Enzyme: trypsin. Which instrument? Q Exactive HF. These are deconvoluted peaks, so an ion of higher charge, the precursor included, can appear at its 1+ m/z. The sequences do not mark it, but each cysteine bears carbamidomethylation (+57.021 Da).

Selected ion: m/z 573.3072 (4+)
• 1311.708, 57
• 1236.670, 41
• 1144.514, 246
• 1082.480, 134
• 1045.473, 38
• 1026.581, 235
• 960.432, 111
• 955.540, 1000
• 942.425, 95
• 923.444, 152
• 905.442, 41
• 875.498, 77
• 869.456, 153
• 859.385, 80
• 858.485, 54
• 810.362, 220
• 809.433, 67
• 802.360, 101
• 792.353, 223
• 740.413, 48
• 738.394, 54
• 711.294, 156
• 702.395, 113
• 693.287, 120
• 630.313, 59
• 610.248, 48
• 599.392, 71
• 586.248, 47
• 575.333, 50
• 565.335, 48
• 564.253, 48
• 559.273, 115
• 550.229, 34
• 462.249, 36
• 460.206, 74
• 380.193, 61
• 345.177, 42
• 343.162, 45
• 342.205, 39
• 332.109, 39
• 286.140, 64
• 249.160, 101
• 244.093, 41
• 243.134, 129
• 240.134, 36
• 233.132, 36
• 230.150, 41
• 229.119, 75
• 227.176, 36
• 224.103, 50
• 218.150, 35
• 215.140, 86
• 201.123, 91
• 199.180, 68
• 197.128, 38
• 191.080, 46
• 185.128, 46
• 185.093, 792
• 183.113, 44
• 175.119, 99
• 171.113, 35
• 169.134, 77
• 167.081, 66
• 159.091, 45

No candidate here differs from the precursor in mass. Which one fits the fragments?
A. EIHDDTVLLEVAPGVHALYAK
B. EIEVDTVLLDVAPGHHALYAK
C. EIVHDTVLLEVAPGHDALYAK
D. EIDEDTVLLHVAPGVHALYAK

Chosen: A (EIHDDTVLLEVAPGVHALYAK). Matched b and y ion counts: 12 for A, 4 for B, 5 for C and 8 for D.

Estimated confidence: 0.99
Peak annotations: 171.113 is int(VA), 185.128 is int(AL), 199.180 is int(LL-CO), 201.123 is y2-NH3, 215.140 is a2, 218.150 is y2, 227.176 is int(LL), 229.119 is int(EV), 243.134 is b2, 332.109 is int(DDT), 342.205 is int(LEV), 380.193 is b3, 462.249 is int(PGVHA), 565.335 is y5, 575.333 is int(PGVHAL), 610.248 is b5, 693.287 is b6-H2O, 702.395 is y6, 711.294 is b6, 792.353 is b7-H2O, 810.362 is b7, 858.485 is y8, 905.442 is b8-H2O, 923.444 is b8, 955.540 is y9, 1026.581 is y10, 1236.670 is y12-H2O